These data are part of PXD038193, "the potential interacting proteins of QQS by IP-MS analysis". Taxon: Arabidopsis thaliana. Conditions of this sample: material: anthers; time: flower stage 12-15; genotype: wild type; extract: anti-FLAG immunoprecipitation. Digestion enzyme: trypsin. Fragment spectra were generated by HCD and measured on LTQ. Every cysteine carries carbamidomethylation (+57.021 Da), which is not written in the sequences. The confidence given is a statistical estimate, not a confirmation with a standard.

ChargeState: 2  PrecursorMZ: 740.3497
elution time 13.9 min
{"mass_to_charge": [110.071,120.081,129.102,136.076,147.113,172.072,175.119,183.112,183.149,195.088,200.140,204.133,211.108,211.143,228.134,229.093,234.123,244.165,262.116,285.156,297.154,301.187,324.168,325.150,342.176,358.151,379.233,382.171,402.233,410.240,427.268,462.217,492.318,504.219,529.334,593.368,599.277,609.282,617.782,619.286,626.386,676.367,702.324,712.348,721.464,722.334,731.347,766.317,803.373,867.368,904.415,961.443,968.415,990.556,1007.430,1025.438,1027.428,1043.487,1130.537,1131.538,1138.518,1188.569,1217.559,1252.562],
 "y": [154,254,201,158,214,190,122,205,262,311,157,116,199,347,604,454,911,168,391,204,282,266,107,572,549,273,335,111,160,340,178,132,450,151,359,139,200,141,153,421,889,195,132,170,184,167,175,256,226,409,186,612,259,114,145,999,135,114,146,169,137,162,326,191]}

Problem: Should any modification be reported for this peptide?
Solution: Yes. To report: oxidation on M9.

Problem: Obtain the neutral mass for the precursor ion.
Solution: 1478.685 Da, found by subtracting 1.00728 from the m/z and multiplying the difference by 2.

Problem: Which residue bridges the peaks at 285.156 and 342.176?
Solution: The difference is 57.020, which corresponds to glycine (G), residue mass 57.021.

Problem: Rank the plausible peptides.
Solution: LNGGLGTTM(+15.99)GCTGPK
Reliability: 99%

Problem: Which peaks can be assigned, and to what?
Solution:
  147.113 y(1)
  244.165 y(2)
  301.187 y(3)
  402.233 y(4)
  619.286 y(6)
  766.317 y(7)
  867.368 y(8)
  968.415 y(9)
  1025.438 y(10)
  1138.518 y(11)
  1252.562 y(13)
  228.134 b(2)
  285.156 b(3)
  342.176 b(4)
  129.102 y(1)-H2O
  702.324 y(7)-CH4SO
  803.373 y(8)-CH4SO
  904.415 y(9)-CH4SO
  961.443 y(10)-CH4SO
  1007.430 y(10)-H2O
  504.219 y(10)-H2O 2+
  1131.538 y(12)-CH4SO
  1188.569 y(13)-CH4SO
  617.782 y(13)-H2O 2+
  211.108 b(2)-NH3
  324.168 b(4)-H2O
  325.150 b(4)-NH3
  200.140 a(2)
  731.347 parent-H2O 2+
  229.093 int. NGG

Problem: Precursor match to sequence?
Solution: From the calculated m/z, 740.3502, an error of -0.6 ppm follows.

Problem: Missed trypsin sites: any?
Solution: None were missed.

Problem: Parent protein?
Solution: UTP--glucose-1-phosphate uridylyltransferase 1 (UGP1, P57751), residues 86 to 100 (other genes whose proteins hold it: 4).

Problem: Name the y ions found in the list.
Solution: y1, y2, y3, y4, y6, y7, y8, y9, y10, y11 and y13.